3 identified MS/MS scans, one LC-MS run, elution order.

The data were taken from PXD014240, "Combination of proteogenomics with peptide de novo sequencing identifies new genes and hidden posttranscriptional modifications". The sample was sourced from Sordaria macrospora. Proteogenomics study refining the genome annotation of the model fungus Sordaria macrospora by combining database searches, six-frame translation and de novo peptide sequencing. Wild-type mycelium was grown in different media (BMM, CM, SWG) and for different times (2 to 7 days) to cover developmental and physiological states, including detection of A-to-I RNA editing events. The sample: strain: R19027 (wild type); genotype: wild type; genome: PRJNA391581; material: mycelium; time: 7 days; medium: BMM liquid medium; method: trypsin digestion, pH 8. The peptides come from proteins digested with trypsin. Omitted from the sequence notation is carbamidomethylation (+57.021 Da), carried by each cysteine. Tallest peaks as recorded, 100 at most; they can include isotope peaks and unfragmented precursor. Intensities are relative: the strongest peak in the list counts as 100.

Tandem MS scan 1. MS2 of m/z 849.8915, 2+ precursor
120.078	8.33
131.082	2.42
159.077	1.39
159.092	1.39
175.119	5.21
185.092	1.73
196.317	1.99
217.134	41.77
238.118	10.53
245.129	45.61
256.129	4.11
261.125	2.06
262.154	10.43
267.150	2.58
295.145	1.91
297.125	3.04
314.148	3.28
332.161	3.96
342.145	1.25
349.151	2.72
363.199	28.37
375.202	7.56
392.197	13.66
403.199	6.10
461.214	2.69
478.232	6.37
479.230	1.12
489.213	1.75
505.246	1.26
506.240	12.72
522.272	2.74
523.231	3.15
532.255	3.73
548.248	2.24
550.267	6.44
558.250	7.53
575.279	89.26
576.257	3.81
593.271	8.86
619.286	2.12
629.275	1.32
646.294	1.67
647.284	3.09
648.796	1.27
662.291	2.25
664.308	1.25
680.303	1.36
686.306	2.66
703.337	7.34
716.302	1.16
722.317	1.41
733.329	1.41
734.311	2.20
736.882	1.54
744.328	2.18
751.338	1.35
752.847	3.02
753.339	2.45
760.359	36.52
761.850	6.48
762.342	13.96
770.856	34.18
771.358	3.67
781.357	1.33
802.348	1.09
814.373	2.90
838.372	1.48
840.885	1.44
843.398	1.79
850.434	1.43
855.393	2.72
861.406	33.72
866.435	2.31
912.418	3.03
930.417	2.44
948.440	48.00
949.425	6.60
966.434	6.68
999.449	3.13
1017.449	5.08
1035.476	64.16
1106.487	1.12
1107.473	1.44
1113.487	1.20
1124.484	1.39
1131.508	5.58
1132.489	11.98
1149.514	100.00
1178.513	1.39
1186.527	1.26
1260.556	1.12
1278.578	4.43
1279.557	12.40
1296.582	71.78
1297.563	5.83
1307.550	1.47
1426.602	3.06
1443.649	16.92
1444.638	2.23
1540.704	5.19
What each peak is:
y1 +R	175.12
y2 +S	262.15
y3 +T	363.20
y5 +PD	575.28
y6 +Q	703.34
y7 +G	760.36
y8 +T	861.41
y9 +S	948.44
y10 +S	1035.48
y11 +N	1149.51
y12 +F	1296.58
y12^2	648.80
y13 +F	1443.65
y14 +P	1540.70
y14^2	770.86
y15^2 +S	814.37
b2 +AS	159.08
b3 +P	256.13
b4 +F	403.20
b5 +F	550.27
b6 +N	664.31
b7 +S	751.34
b8 +S	838.37
y5-NH3	558.25
y6-NH3	686.31
y8-H2O	843.40
y11-H2O	1131.51
y11-NH3	1132.49
y12-H2O	1278.58
y12-NH3	1279.56
y14-H2O^2	761.85
y14-NH3^2	762.34
b3-H2O	238.12
b5-H2O	532.26
b6-H2O	646.29
b6-NH3	647.28
b7-H2O	733.33
b7-NH3	734.31
b11-H2O	1106.49
b11-NH3	1107.47
a2	131.08
a4	375.20
a5	522.27
parent-H2O^2	840.89
internal SP	185.09
internal PF-CO	217.13
internal PF	245.13
internal FF-CO	267.15
internal FF	295.15
internal SPF-H2O	314.15
internal SPF	332.16
internal FNS	349.15
internal PFF	392.20
internal SPFF	479.23
internal PFFN	506.24
internal PFFNS	593.27
internal PFFNSS	680.30
y14^2 iso1	771.36
Interpretation: ASPFFNSSTGQPDTSR
Assignment confidence: almost certain

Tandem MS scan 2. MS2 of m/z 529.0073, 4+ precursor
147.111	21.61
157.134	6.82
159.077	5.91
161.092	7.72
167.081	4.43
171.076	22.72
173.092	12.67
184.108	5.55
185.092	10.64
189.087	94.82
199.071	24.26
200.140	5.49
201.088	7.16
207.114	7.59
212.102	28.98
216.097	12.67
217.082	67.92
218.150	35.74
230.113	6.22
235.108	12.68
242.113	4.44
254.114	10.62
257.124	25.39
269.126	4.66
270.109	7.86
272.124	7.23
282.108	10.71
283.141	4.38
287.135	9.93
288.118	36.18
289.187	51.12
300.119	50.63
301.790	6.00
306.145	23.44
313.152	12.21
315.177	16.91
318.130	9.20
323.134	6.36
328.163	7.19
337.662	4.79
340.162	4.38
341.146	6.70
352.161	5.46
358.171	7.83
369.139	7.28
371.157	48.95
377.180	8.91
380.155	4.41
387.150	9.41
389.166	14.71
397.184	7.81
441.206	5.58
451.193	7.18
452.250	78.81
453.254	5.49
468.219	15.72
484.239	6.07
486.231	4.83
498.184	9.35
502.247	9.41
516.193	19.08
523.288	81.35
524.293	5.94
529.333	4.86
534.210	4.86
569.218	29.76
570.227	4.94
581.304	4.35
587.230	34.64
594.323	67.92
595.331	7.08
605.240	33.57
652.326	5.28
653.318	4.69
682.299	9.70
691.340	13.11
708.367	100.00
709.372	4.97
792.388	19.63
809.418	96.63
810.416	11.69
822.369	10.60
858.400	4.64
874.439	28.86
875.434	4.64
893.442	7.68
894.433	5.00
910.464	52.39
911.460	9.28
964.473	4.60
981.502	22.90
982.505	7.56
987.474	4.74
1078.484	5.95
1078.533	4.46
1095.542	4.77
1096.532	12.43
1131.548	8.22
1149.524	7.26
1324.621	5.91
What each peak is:
y1 +K	147.11
y2 +A	218.15
y3 +A	289.19
y4 +Y	452.25
y5 +A	523.29
y6 +A	594.32
y7 +N	708.37
y8 +T	809.42
y9 +T	910.46
y10 +A	981.50
y11 +N	1095.54
b2 +DT	217.08
b3 +T	318.13
b6 +SEA	605.24
y2-H2O	200.14
y7-NH3	691.34
y8-NH3	792.39
y9-NH3	893.44
y10-NH3	964.47
b2-H2O	199.07
b3-H2O	300.12
b4-H2O	387.15
b5-H2O	516.19
b6-H2O	587.23
a2	189.09
internal GT	159.08
internal TA	173.09
internal EA	201.09
internal AY-CO	207.11
internal GTA-H2O	212.10
internal TN	216.10
internal GTA	230.11
internal AY	235.11
internal AAN	257.12
internal NAT-H2O	269.13
internal SEA-H2O	270.11
internal NAT	287.14
internal SEA	288.12
internal AAY	306.15
internal AANA	328.16
internal TAAN	358.17
internal AAYA	377.18
internal TSEA	389.17
y4 iso1	453.25
y5 iso1	524.29
y6 iso1	595.33
y7 iso1	709.37
y8 iso1	810.42
y9 iso1	911.46
y10 iso1	982.51
Interpretation: DTTSEALGTAANATTNAAYAAK
Assignment confidence: almost certain

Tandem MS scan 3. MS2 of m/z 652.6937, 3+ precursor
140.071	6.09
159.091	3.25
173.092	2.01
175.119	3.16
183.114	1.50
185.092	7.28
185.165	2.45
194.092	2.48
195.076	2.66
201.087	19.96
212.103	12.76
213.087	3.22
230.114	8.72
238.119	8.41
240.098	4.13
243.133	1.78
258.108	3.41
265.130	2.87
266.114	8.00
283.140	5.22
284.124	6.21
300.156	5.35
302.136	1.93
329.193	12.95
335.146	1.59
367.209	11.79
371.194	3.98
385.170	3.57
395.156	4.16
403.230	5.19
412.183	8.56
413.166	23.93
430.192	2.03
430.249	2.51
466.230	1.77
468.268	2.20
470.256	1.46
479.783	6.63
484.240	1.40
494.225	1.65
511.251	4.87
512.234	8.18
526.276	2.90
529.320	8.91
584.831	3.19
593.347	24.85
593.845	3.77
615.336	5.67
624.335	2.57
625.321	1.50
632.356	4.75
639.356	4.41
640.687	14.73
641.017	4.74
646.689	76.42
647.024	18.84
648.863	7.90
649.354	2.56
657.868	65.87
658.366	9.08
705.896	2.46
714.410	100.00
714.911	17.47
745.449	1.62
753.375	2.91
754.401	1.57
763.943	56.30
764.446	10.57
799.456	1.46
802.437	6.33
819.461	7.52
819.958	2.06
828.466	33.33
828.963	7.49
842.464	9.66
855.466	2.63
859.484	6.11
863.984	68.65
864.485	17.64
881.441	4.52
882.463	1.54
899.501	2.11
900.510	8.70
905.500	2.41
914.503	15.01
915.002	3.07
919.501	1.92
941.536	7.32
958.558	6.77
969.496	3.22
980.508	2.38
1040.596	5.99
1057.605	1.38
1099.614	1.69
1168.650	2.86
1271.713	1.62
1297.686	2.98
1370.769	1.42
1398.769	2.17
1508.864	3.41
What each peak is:
y1 +R	175.12
y3 +PG	329.19
y6 +IFR	745.45
y7 +N	859.48
y7^2	430.25
y8 +V	958.56
y8^2	479.78
y9^2 +V	529.32
y10^2 +Q	593.35
y11^2 +E	657.87
y12^2 +I	714.41
y13^2 +V	763.94
y14^2 +E	828.47
y15^2 +A	863.98
y16^2 +T	914.50
b2 +QT	230.11
b4 +AE	430.19
y4-NH3	468.27
y5-NH3	615.34
y7-NH3	842.46
y8-NH3	941.54
y9-NH3	1040.60
y10-NH3	1168.65
y10-NH3^2	584.83
y11-H2O^2	648.86
y11-NH3^2	649.35
y12-NH3^2	705.90
y13-H2O	1508.86
y14-H2O^2	819.46
y15-NH3^2	855.47
y16-H2O^2	905.50
b2-H2O	212.10
b2-NH3	213.09
b3-H2O	283.14
b3-NH3	284.12
b4-H2O	412.18
b4-NH3	413.17
b5-H2O	511.25
b5-NH3	512.23
b6-H2O	624.34
b6-NH3	625.32
b7-H2O	753.38
b8-H2O	881.44
b9-H2O	980.51
parent-H2O^3	646.69
internal TA	173.09
internal AE	201.09
internal EQ-H2O	240.10
internal IE	243.13
internal EQ	258.11
internal AEV	300.16
internal TAE	302.14
internal IEQ	371.19
y10^2 iso1	593.85
parent-H2O^3 iso1	647.02
y11^2 iso1	658.37
y12^2 iso1	714.91
y13^2 iso1	764.45
y14-H2O^2 iso1	819.96
y14^2 iso1	828.96
y15^2 iso1	864.49
y16^2 iso1	915.00
Interpretation: QTAEVIEQVVNIFRPGR
Assignment confidence: almost certain